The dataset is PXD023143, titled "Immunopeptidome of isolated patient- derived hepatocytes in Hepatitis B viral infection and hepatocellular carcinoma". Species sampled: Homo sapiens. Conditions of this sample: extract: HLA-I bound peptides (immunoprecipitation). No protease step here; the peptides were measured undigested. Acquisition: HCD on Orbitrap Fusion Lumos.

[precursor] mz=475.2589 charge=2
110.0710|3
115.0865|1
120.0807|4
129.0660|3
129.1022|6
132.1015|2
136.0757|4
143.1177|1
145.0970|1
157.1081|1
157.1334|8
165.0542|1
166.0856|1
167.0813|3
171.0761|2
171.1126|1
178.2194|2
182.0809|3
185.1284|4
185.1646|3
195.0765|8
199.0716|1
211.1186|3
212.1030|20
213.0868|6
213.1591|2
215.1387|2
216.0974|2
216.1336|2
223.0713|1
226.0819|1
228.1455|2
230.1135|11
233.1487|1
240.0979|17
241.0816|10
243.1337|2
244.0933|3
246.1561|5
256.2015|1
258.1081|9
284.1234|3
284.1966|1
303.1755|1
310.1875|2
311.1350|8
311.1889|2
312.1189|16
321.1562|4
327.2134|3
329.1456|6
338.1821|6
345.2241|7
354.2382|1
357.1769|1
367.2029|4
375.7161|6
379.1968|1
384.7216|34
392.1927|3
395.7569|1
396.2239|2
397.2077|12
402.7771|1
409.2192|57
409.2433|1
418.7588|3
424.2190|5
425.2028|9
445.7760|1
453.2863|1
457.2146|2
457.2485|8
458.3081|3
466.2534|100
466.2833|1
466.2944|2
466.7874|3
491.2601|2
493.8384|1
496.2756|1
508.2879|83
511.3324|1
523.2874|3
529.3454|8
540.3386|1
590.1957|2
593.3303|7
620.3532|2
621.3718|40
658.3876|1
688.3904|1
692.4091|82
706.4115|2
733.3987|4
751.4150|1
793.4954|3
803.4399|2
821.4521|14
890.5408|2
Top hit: QEALVARY
Posterior probability: 0.99
Formula: C42H68N12O13
Precursor mass error: +0.4 ppm
Matched intensity: 75%
Cleavages seen: 7 of 7
Protein's organism: Homo sapiens
Measured neutral mass: 948.503 Da
Peak annotations:
mz,ion
136.0757,imm Y
143.1177,internal VA-CO
157.1334,internal AL-CO
171.1126,internal VA
182.0809,y1
185.1284,internal AL
185.1646,internal LV-CO
213.1591,internal LV
228.1455,internal AR
230.1135,a2
240.0979,b2-H2O
241.0816,b2-NH3
258.1081,b2
284.1966,internal ALV
311.1350,b3-H2O
311.1889,y5^2+
312.1189,b3-NH3
321.1562,y2-NH3
327.2134,internal VAR
329.1456,b3
338.1821,y2
375.7161,b7-H2O^2+
384.7216,b7^2+
392.1927,y3-NH3
409.2192,y3
424.2190,b4-H2O
425.2028,b4-NH3
466.2534,parent-H2O^2+
491.2601,y4-NH3
508.2879,y4
523.2874,b5-H2O
621.3718,y5
692.4091,y6
751.4150,b7-NH3
803.4399,y7-H2O
821.4521,y7